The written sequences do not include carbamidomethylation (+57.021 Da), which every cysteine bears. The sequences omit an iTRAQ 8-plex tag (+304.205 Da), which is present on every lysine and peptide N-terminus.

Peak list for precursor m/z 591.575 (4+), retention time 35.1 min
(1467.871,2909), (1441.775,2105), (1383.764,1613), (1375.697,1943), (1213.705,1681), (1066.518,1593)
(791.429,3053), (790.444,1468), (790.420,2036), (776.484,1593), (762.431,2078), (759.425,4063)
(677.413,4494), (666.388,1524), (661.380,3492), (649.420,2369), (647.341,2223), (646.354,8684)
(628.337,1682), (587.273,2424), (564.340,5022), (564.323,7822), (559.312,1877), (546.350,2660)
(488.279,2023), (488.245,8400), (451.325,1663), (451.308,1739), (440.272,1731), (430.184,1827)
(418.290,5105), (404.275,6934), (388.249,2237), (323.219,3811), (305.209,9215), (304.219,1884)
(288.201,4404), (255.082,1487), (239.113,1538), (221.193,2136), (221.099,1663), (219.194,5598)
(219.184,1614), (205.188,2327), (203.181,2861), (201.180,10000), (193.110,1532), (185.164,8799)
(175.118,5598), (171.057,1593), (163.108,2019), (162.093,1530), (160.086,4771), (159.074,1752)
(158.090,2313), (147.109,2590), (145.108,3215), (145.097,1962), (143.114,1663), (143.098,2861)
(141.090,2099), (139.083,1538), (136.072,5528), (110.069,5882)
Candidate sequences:
1. VFDKDGNGYISAAELR (99%)
Monoisotopic mass: 2362.2742 Da; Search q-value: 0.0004; Measured neutral mass: 2362.271 Da
What each peak is: imm(Y) = 136.072, y(1)-NH3 = 158.090, y(1) = 175.118, y(2) = 288.201, intact tag = 305.209, b(1) = 404.275, y(4) = 488.279, y(5) = 559.312, y(6)-H2O = 628.337, y(6) = 646.354, b(3) = 666.388, y(7) = 759.425, b(5) = 1213.705, b(8) = 1441.775

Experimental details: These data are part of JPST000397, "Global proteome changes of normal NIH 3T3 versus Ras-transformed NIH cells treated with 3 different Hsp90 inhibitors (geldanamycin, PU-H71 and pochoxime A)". The sample was prepared from Mus musculus. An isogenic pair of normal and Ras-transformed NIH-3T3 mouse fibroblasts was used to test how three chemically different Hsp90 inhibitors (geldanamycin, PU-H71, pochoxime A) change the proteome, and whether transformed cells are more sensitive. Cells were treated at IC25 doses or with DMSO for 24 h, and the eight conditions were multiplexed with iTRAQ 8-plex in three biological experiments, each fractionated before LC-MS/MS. Conditions of this sample: material: cultured fibroblast cells; time: 24 h treatment; medium: DMEM with 10% fetal bovine serum; mixed in run: normal NIH-3T3 and Ras-transformed NIH-3T3 cells treated with vehicle (DMSO), geldanamycin, PU-H71 or pochoxime A. The enzyme used for digestion was trypsin. The experiment used TripleTOF 5600 as its mass spectrometer.